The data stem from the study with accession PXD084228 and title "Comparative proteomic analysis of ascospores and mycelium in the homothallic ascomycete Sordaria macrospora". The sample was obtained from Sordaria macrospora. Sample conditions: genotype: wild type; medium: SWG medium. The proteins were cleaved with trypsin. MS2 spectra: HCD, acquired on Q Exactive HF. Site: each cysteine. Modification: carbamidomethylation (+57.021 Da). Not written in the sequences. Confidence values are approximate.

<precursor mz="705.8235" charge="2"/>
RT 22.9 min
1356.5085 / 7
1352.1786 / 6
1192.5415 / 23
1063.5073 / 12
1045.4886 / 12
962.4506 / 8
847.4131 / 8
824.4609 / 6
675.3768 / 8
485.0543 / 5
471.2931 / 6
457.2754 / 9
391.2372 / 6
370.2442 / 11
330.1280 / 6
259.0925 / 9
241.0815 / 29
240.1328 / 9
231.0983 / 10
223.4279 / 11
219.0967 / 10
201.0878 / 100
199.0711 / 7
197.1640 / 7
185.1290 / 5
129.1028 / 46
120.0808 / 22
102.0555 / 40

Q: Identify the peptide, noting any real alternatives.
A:
- KQLTGFGDDTEEA, 99%

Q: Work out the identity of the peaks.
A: 102.0555 (imm E), 120.0808 (imm F), 201.0878 (y2-H2O), 219.0967 (y2), 231.0983 (internal TE), 240.1328 (b2-NH3), 241.0815 (internal EE-H2O), 259.0925 (internal EE), 330.1280 (y3-H2O), 370.2442 (b3), 471.2931 (b4), 675.3768 (b6), 962.4506 (b9), 1045.4886 (b10-H2O), 1063.5073 (b10), 1192.5415 (b11)

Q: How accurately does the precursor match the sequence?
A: Theoretical m/z = 705.8228, thus error = +1.0 ppm.

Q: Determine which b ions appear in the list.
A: b3, b4, b6, b9, b10 and b11.

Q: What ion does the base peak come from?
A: Identity of m/z 201.0878: y2-H2O - the last 2 residues (EA), charge 1+ after loss of water.